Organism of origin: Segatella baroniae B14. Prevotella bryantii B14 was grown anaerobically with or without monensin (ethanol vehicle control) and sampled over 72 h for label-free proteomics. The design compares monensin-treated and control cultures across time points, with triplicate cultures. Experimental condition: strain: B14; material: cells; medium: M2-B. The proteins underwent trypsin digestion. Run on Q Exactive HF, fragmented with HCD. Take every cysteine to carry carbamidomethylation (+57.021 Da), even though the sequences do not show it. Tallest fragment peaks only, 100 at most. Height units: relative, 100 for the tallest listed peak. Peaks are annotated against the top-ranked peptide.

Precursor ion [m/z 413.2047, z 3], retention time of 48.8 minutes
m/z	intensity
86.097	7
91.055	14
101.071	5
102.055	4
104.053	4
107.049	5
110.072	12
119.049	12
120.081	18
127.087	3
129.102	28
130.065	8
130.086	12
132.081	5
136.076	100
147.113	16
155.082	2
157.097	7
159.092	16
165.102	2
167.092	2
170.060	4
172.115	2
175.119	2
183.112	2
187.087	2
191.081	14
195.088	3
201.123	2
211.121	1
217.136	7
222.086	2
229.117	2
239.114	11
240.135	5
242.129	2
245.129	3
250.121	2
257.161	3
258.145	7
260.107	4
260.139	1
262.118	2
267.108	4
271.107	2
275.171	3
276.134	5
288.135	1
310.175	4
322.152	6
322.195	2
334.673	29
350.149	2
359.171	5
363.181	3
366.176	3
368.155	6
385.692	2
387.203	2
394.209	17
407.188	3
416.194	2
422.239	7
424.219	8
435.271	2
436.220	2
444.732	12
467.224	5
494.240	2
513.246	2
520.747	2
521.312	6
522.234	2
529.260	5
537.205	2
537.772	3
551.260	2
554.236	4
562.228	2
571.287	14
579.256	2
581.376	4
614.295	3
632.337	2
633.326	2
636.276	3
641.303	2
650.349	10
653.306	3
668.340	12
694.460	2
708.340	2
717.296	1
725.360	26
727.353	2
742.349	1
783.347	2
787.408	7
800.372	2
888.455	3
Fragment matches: 147.11 y1 +K | 275.17 y2 +Q | 422.24 y3 +F | 521.31 y4 +V | 650.35 y5 +E | 787.41 y6 +H | 394.21 y6++ | 888.46 y7 +T | 444.73 y7++ | 537.77 y8++ +W | 350.15 b2 +YW | 717.30 b5 +THE | 129.10 y1-H2O | 130.09 y1-NH3 | 257.16 y2-H2O | 258.15 y2-NH3 | 632.34 y5-H2O | 633.33 y5-NH3 | 385.69 y6-NH3++ | 436.22 y7-NH3++ | 529.26 y8-NH3++ | 322.15 a2 | 201.12 EV-CO internal | 211.12 TH-CO internal | 229.12 EV internal | 239.11 TH internal | 260.14 WT-CO internal | 267.11 HE internal | 276.13 FQ internal | 288.14 WT internal | 366.18 HEV internal | 368.16 THE internal | 467.22 THEV internal | 513.25 HEVF internal | 554.24 WTHE internal | 101.07 immonium Q | 102.06 immonium E | 110.07 immonium H | 120.08 immonium F | 136.08 immonium Y | 159.09 immonium W
Ranking:
1) YWTHEVFQK (secure)
Modified residues: none
Elemental formula: C60H80N14O15
Calculated monoisotopic mass: 1236.5928 Da
Mass error: -0.4 ppm
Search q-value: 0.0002
Organism: Segatella baroniae
Observed mass: 1236.592 Da
Order not fixed by the main ion series: none
Further peaks fit a co-eluting peptide: VGPFNYK/2 at m/z 412.72, with 157.10 b2 | 310.18 y2 | 424.22 y3 | 571.29 y4 | 668.34 y5 | 725.36 y6